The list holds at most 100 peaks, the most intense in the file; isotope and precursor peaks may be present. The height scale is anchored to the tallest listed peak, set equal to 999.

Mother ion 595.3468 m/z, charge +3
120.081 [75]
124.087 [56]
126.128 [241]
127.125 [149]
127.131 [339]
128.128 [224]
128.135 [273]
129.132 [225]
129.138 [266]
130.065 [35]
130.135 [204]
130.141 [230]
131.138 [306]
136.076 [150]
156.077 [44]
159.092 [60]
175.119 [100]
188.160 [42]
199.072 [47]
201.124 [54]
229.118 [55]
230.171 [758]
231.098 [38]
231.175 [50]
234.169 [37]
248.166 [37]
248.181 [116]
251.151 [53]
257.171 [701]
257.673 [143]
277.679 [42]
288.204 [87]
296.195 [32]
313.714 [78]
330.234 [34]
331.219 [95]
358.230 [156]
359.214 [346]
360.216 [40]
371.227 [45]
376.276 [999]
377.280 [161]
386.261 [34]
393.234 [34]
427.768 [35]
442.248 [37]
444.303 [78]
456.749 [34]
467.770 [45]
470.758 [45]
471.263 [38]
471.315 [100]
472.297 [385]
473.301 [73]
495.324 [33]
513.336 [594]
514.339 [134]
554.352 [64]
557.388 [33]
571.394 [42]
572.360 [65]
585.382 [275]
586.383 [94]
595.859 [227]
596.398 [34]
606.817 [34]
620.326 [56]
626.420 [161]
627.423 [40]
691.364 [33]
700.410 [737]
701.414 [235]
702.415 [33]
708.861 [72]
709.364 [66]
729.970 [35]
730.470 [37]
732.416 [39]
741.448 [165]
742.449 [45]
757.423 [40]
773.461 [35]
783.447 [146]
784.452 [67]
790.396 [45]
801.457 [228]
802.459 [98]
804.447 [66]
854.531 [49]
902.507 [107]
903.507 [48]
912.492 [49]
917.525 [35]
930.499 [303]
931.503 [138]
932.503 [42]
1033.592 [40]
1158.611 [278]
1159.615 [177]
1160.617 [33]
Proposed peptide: [+229.1629]-ELLDTELDLHK[+229.1629] (prob. 0.99)
Mods: a TMT 6/10/11-plex tag on the N-terminus and a TMT 6/10/11-plex tag on K11 | Intensity explained: 81% | From protein: RNA-binding protein 27 (RBM27, Q9P2N5) | Protein positions: 901-911 | Residues the ladder does not order: none
Fragment matches: [(126.128, "reporter ion"), (127.125, "reporter ion"), (127.131, "reporter ion"), (128.128, "reporter ion"), (128.135, "reporter ion"), (129.132, "reporter ion"), (129.138, "reporter ion"), (130.135, "reporter ion"), (130.141, "reporter ion"), (131.138, "reporter ion"), (201.124, "int(LD-CO)"), (229.118, "int(LD)"), (230.171, "tag ion"), (231.098, "int(TE)"), (231.175, "tag ion M+1"), (251.151, "int(LH)"), (257.171, "y2^2+"), (257.673, "y2^2+ M+1"), (313.714, "y3^2+"), (331.219, "a1"), (359.214, "b1"), (360.216, "b1 M+1"), (371.227, "y4^2+"), (376.276, "y1"), (377.280, "y1 M+1"), (427.768, "y5^2+"), (444.303, "a2"), (472.297, "b2"), (473.301, "b2 M+1"), (495.324, "y2-H2O"), (513.336, "y2"), (514.339, "y2 M+1"), (557.388, "a3"), (585.382, "b3"), (586.383, "b3 M+1"), (626.420, "y3"), (627.423, "y3 M+1"), (700.410, "b4"), (701.414, "b4 M+1"), (702.415, "b4 M+2"), (741.448, "y4"), (742.449, "y4 M+1"), (773.461, "a5"), (783.447, "b5-H2O"), (784.452, "b5-H2O M+1"), (801.457, "b5"), (802.459, "b5 M+1"), (854.531, "y5"), (902.507, "a6"), (903.507, "a6 M+1"), (912.492, "b6-H2O"), (930.499, "b6"), (931.503, "b6 M+1"), (932.503, "b6 M+2"), (1158.611, "b8"), (1159.615, "b8 M+1"), (1160.617, "b8 M+2")]

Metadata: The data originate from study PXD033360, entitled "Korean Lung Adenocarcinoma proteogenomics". Origin (species): Homo sapiens. Recorded for this sample: material: lung tissue; clinical group: never-smoker lung adenocarcinoma without EGFR or ALK alteration; extract: tryptic peptides, high-pH reversed-phase fraction, global proteome; fraction: 8. The sample was digested using trypsin. Peptides were fragmented with HCD and the spectra were recorded on Q Exactive.